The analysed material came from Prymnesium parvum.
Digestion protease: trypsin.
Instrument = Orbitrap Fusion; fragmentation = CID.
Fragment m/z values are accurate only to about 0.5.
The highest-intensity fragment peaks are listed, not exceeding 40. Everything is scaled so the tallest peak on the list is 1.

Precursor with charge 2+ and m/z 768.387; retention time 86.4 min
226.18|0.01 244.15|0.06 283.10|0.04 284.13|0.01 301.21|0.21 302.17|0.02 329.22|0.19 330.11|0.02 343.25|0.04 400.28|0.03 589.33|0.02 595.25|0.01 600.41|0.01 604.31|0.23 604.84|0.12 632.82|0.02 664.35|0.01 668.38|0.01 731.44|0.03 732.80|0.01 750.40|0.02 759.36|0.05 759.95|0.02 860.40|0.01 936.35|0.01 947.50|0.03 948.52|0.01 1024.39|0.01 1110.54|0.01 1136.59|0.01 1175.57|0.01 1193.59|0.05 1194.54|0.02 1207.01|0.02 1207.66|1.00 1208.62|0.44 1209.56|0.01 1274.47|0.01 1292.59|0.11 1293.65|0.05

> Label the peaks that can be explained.
244.15 is y2, 343.25 is y3, 400.28 is y4, 600.41 is y6, 731.44 is y7, 947.50 is y9, 1207.66 is y11, 604.31 is y11 2+, 329.22 is b4, 589.33 is b6, 1136.59 is b11, 1193.59 is b12, 1292.59 is b13, 1175.57 is b12-H2O, 301.21 is a4, 759.36 is precursor-H2O 2+, 948.52 is y9 13C, 1194.54 is b12 13C, 1208.62 is y11 13C, 1293.65 is b13 13C

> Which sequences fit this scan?
ASGIPYSEMSIGVPK [high, 99%]

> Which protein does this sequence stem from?
NAD(P) transhydrogenase, mitochondrial (AB1Y20_018514, A0AB34JNV4), residues 23 to 37.

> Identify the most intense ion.
m/z 1207.66 is assigned as y11, that is, the last 11 residues (PYSEMSIGVPK), charge 1+.

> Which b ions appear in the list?
b4, b6, b11, b12 and b13.